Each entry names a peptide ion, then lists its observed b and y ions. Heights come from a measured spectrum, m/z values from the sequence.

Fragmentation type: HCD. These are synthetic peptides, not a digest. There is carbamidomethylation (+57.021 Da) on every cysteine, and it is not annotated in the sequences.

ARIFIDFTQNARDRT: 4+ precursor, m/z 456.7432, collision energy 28
	m/z: 120.066 Int.: 0.070 y1
	m/z: 228.146 Int.: 0.060 b2
	m/z: 276.167 Int.: 0.060 y2
	m/z: 301.195 Int.: 0.020 b5++
	m/z: 321.165 Int.: 0.020 y8+++
	m/z: 341.230 Int.: 0.110 b3
	m/z: 358.708 Int.: 0.020 b6++
	m/z: 366.691 Int.: 0.050 y6++
	m/z: 370.188 Int.: 0.030 y9+++
	m/z: 391.194 Int.: 0.010 y3
	m/z: 430.720 Int.: 0.310 y7++
	m/z: 432.242 Int.: 0.010 b7++
	m/z: 481.244 Int.: 0.660 y8++
	m/z: 482.766 Int.: 0.010 b8++
	m/z: 488.298 Int.: 0.830 b4
	m/z: 495.248 Int.: 0.010 y12+++
	m/z: 554.778 Int.: 0.680 y9++
	m/z: 601.382 Int.: 0.130 b5
	m/z: 612.292 Int.: 1.000 y10++
	m/z: 668.834 Int.: 0.050 y11++
	m/z: 716.409 Int.: 0.210 b6
	m/z: 863.477 Int.: 0.020 b7

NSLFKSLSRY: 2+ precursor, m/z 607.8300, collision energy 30
	m/z: 182.081 Int.: 0.020 y1
	m/z: 202.082 Int.: 0.430 b2
	m/z: 315.166 Int.: 0.670 b3
	m/z: 338.182 Int.: 0.040 y2
	m/z: 425.214 Int.: 0.130 y3
	m/z: 450.751 Int.: 0.180 y7++
	m/z: 462.235 Int.: 0.100 b4
	m/z: 507.293 Int.: 0.290 y8++
	m/z: 517.293 Int.: 0.170 b9++
	m/z: 538.298 Int.: 0.170 y4
	m/z: 550.809 Int.: 0.390 y9++
	m/z: 625.330 Int.: 1.000 y5
	m/z: 677.362 Int.: 0.040 b6
	m/z: 753.425 Int.: 0.820 y6
	m/z: 900.494 Int.: 0.920 y7
	m/z: 1013.578 Int.: 0.180 y8
	m/z: 1100.610 Int.: 0.020 y9

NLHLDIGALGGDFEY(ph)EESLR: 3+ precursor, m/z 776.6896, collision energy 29
	m/z: 175.119 Int.: 0.090 y1
	m/z: 228.134 Int.: 0.060 b2
	m/z: 288.203 Int.: 0.070 y2
	m/z: 365.193 Int.: 0.070 b3
	m/z: 375.235 Int.: 0.110 y3
	m/z: 478.277 Int.: 0.060 b4
	m/z: 504.278 Int.: 0.100 y4
	m/z: 576.734 Int.: 0.390 y8++
	m/z: 593.304 Int.: 0.070 b5
	m/z: 633.320 Int.: 0.220 y5
	m/z: 706.388 Int.: 0.220 b6
	m/z: 747.811 Int.: 0.070 y12++
	m/z: 763.410 Int.: 0.220 b7
	m/z: 834.447 Int.: 1.000 b8
	m/z: 876.350 Int.: 0.820 y6
	m/z: 947.531 Int.: 0.280 b9
	m/z: 1004.552 Int.: 0.110 b10
	m/z: 1005.392 Int.: 0.450 y7
	m/z: 1152.461 Int.: 0.360 y8
	m/z: 1176.601 Int.: 0.290 b12
	m/z: 1267.488 Int.: 0.080 y9
	m/z: 1381.531 Int.: 0.270 y11

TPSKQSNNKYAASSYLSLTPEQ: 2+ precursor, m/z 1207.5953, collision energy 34
	m/z: 147.076 Int.: 0.180 y1
	m/z: 199.108 Int.: 0.270 b2
	m/z: 276.119 Int.: 0.100 y2
	m/z: 286.140 Int.: 0.010 b3
	m/z: 373.172 Int.: 1.000 y3
	m/z: 414.235 Int.: 0.070 b4
	m/z: 474.219 Int.: 0.270 y4
	m/z: 542.293 Int.: 0.070 b5
	m/z: 610.307 Int.: 0.010 b11++
	m/z: 629.325 Int.: 0.040 b6
	m/z: 645.826 Int.: 0.020 b12++
	m/z: 674.336 Int.: 0.020 y6
	m/z: 732.857 Int.: 0.030 b14++
	m/z: 743.368 Int.: 0.050 b7
	m/z: 787.420 Int.: 0.020 y7
	m/z: 814.389 Int.: 0.050 b15++
	m/z: 857.411 Int.: 0.080 b8
	m/z: 870.931 Int.: 0.050 b16++
	m/z: 914.447 Int.: 0.050 b17++
	m/z: 985.506 Int.: 0.060 b9
	m/z: 1021.513 Int.: 0.030 b19++
	m/z: 1148.569 Int.: 0.050 b10
	m/z: 1219.607 Int.: 0.070 b11
	m/z: 1290.644 Int.: 0.090 b12
	m/z: 1377.676 Int.: 0.040 b13
	m/z: 1464.708 Int.: 0.030 b14
	m/z: 1627.771 Int.: 0.050 b15
	m/z: 1740.855 Int.: 0.030 b16
	m/z: 1827.887 Int.: 0.020 b17
	m/z: 1940.971 Int.: 0.030 b18

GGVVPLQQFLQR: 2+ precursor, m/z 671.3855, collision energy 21
	m/z: 175.119 Int.: 0.020 y1
	m/z: 214.119 Int.: 0.340 b3
	m/z: 303.178 Int.: 0.030 y2
	m/z: 313.187 Int.: 0.390 b4
	m/z: 410.240 Int.: 0.020 b5
	m/z: 416.262 Int.: 0.020 y3
	m/z: 515.296 Int.: 1.000 y8++
	m/z: 523.324 Int.: 0.020 b6
	m/z: 563.330 Int.: 0.020 y4
	m/z: 564.830 Int.: 0.210 y9++
	m/z: 651.382 Int.: 0.020 b7
	m/z: 691.389 Int.: 0.030 y5
	m/z: 819.447 Int.: 0.030 y6
	m/z: 932.531 Int.: 0.020 y7
	m/z: 1029.584 Int.: 0.680 y8
	m/z: 1039.594 Int.: 0.010 b10
	m/z: 1128.652 Int.: 0.010 y9

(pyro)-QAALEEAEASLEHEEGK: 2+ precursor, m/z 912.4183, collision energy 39
	m/z: 147.113 Int.: 0.130 y1
	m/z: 183.076 Int.: 0.120 b2
	m/z: 204.134 Int.: 0.360 y2
	m/z: 254.114 Int.: 0.180 b3
	m/z: 333.177 Int.: 0.280 y3
	m/z: 367.198 Int.: 0.950 b4
	m/z: 462.219 Int.: 0.380 y4
	m/z: 464.722 Int.: 0.020 y8++
	m/z: 496.240 Int.: 0.430 b5
	m/z: 599.278 Int.: 1.000 y5
	m/z: 600.281 Int.: 0.170 y11++
	m/z: 625.283 Int.: 0.190 b6
	m/z: 696.320 Int.: 0.070 b7
	m/z: 728.321 Int.: 0.310 y6
	m/z: 729.323 Int.: 0.060 y13++
	m/z: 821.384 Int.: 0.020 y15++
	m/z: 825.362 Int.: 0.030 b8
	m/z: 841.405 Int.: 0.150 y7
	m/z: 896.400 Int.: 0.010 b9
	m/z: 928.437 Int.: 0.250 y8
	m/z: 983.432 Int.: 0.010 b10
	m/z: 999.474 Int.: 0.270 y9
	m/z: 1128.517 Int.: 0.160 y10
	m/z: 1199.554 Int.: 0.180 y11
	m/z: 1328.596 Int.: 0.110 y12
	m/z: 1457.639 Int.: 0.050 y13

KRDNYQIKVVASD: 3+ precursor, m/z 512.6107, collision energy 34
	m/z: 134.045 Int.: 0.990 y1
	m/z: 221.077 Int.: 1.000 y2
	m/z: 285.203 Int.: 0.030 b2
	m/z: 292.114 Int.: 0.060 y3
	m/z: 339.172 Int.: 0.090 b5++
	m/z: 400.230 Int.: 0.080 b3
	m/z: 403.201 Int.: 0.160 b6++
	m/z: 459.743 Int.: 0.150 b7++
	m/z: 514.273 Int.: 0.100 b4
	m/z: 523.791 Int.: 0.280 b8++
	m/z: 573.325 Int.: 0.380 b9++
	m/z: 618.346 Int.: 0.070 y6
	m/z: 622.859 Int.: 0.190 b10++
	m/z: 626.314 Int.: 0.020 y11++
	m/z: 658.378 Int.: 0.150 b11++
	m/z: 677.337 Int.: 0.090 b5
	m/z: 701.894 Int.: 0.040 b12++
	m/z: 731.430 Int.: 0.060 y7
	m/z: 805.395 Int.: 0.230 b6
	m/z: 859.488 Int.: 0.010 y8
	m/z: 918.479 Int.: 0.320 b7
	m/z: 1046.574 Int.: 0.050 b8

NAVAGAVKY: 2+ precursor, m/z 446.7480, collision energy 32
	m/z: 182.081 Int.: 0.280 y1
	m/z: 186.087 Int.: 0.820 b2
	m/z: 285.156 Int.: 0.560 b3
	m/z: 310.176 Int.: 1.000 y2
	m/z: 409.245 Int.: 0.140 y3
	m/z: 480.282 Int.: 0.070 y4
	m/z: 484.251 Int.: 0.040 b6
	m/z: 537.303 Int.: 0.320 y5
	m/z: 608.340 Int.: 0.650 y6
	m/z: 707.409 Int.: 0.360 y7
	m/z: 778.446 Int.: 0.050 y8